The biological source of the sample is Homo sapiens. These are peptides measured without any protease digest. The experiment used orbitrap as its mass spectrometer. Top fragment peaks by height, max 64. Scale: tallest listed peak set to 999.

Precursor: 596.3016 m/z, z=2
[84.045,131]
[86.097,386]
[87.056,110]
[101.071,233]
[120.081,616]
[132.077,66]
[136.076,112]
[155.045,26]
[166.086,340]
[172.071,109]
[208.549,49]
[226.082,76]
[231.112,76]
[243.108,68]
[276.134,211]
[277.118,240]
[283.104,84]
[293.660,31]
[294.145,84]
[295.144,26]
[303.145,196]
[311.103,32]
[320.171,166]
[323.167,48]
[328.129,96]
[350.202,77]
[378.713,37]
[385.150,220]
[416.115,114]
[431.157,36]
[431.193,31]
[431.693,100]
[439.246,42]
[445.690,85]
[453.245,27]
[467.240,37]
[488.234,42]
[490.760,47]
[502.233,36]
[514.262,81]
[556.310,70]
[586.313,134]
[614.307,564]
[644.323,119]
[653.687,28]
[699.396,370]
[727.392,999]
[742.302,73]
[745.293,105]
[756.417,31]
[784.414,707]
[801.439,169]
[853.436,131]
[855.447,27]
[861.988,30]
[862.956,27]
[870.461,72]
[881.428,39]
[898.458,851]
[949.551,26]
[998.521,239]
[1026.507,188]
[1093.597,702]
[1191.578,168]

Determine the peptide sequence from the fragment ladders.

The precursor at m/z 596.3016 with charge 2+ has a neutral mass of 1190.589 Da.

b-ion series, N-terminus onward, starting at 1.007 (a proton):
b2 320.171: +319.164 = a gap, perhaps R + Y
b3 467.240: +147.069 = F
b4 614.307: +147.067 = F
b5 727.392: +113.085 = L/I
b6 784.414: +57.022 = G
b7 898.458: +114.044 = N
b8 1026.507: +128.049 = Q
Subtract the last b ion from the whole peptide (MH+, less water): 147.08 = F

The steps fix (319.164 Da)FFLGNQF, where a mass stands for residues that they leave open. L is written for L/I.

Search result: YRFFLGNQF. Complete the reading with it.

319.164 = YR (calculated 319.164)
Total: 1190.587 Da calculated, 1190.589 Da from the precursor.

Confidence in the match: 0.99
Fragment ions:
84.05 imm(Q-17)
86.10 imm(L/I)
87.06 imm(N)
101.07 imm(Q)
120.08 imm(F)
136.08 imm(Y)
166.09 y1
172.07 int. GN
243.11 int. NQ
276.13 y2-18
277.12 y2-17
294.15 y2
295.14 int. FF
303.15 b2-17
320.17 b2
439.25 a3
467.24 b3
586.31 a4
614.31 b4
699.40 a5
727.39 b5
756.42 a6
784.41 b6
870.46 a7
881.43 b7-17
898.46 b7
998.52 a8
1026.51 b8